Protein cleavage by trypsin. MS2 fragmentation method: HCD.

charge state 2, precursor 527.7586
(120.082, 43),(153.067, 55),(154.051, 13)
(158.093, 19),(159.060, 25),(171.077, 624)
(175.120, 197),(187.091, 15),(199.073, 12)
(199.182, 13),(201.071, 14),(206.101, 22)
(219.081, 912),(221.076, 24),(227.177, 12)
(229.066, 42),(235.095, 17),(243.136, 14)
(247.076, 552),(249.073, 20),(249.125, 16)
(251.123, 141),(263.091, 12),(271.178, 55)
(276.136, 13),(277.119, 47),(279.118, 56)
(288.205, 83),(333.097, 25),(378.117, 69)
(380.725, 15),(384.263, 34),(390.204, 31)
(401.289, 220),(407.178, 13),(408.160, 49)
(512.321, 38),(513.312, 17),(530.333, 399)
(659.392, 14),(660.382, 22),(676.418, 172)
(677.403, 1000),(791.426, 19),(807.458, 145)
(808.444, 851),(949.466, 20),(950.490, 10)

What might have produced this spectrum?
DMMFQ[Deamidated]LLR
Chance of being right: 99%

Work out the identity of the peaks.
175.120 → y1
288.205 → y2
401.289 → y3
530.333 → y4
677.403 → y5
808.444 → y6
247.076 → b2
378.117 → b3
158.093 → y1-NH3
271.178 → y2-NH3
384.263 → y3-NH3
512.321 → y4-H2O
660.382 → y5-NH3
229.066 → b2-H2O
219.081 → a2
199.182 → internal-LL-CO
227.177 → internal-LL
235.095 → internal-MM-CO
243.136 → internal-Q[Deamidated]L
249.125 → internal-FQ[Deamidated]-CO
251.123 → internal-MF-CO
263.091 → internal-MM
277.119 → internal-FQ[Deamidated]
279.118 → internal-MF
390.204 → internal-FQ[Deamidated]L
408.160 → internal-MFQ[Deamidated]
120.082 → imm(F)